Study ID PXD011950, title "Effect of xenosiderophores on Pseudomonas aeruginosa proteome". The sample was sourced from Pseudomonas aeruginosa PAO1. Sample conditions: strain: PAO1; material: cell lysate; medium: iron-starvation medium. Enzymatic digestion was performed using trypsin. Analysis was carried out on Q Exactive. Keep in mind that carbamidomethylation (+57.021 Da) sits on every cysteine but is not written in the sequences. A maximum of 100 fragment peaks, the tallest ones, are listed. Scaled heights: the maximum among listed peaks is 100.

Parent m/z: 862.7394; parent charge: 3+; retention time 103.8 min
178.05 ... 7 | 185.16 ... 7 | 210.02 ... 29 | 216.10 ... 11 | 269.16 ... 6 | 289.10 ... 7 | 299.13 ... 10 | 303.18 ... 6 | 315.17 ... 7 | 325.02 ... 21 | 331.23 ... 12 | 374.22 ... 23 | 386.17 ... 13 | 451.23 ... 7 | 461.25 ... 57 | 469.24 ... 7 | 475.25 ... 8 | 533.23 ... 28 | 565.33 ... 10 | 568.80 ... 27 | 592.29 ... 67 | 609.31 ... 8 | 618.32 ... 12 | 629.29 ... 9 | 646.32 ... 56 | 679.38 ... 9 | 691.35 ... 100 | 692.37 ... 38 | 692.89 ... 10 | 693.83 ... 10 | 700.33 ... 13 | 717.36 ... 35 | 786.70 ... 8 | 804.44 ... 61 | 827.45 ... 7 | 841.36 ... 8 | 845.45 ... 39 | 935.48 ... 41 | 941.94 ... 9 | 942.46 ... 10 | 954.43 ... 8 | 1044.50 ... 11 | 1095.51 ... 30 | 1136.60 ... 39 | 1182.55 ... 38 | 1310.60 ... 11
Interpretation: GGTVTAGTSSQITDGASCMIVMSAQR
Estimated confidence: 90%
Also possible: none in contention
Chemical formula: C102H176N32O40S3 | Calculated mass: 2585.1884 Da | Bond coverage: 12 of 25 | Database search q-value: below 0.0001 | From protein: 3-ketoacyl-CoA thiolase (fadA, Q9HZJ3) | Residues: 234-259 | Species: Pseudomonas aeruginosa
Ion assignments:
  216.10 b3
  303.18 y2
  315.17 b4
  374.22 y3
  461.25 y4
  469.24 b6-H2O
  592.29 y5
  691.35 y6
  804.44 y7
  935.48 y8
  1095.51 y9
  1182.55 y10
  1310.60 y12